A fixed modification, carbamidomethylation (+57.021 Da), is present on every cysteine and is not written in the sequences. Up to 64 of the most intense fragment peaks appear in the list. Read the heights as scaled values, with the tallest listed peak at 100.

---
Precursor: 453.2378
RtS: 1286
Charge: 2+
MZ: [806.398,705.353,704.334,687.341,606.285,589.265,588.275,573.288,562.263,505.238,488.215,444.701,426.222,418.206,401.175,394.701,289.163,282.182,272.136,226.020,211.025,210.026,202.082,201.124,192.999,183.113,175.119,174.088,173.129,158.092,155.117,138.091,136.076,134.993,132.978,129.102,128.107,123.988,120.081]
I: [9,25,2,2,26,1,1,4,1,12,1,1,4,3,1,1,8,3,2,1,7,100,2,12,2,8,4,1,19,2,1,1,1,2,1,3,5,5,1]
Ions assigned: 158.092: y1-NH3, 173.129: a2, 175.119: y1, 183.113: b2-H2O, 201.124: b2, 272.136: y3-NH3, 282.182: b3-H2O, 289.163: y3, 394.701: y8-H2O²⁺, 401.175: y4-NH3, 418.206: y4, 488.215: y5-NH3, 505.238: y5, 588.275: y6-H2O, 589.265: y6-NH3, 606.285: y6, 687.341: y7-H2O, 705.353: y7, 806.398: y8
Sequences that fit:
- VTVTSEGGR (0.99)
Calculated mass: 904.4614 Da
Mass error: -0.4 ppm
Backbone bonds with an ion: 7 of 8
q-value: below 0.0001
From protein: Basement membrane-specific heparan sulfate proteoglycan core protein (HSPG2, P98160)
Species: Homo sapiens
Order not shown by the fragments: none

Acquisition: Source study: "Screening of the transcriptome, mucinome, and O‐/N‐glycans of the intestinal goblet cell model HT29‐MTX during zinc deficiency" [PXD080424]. The sample analysed here came from Homo sapiens. Digestion protease: trypsin. These are HCD spectra acquired on Orbitrap Eclipse.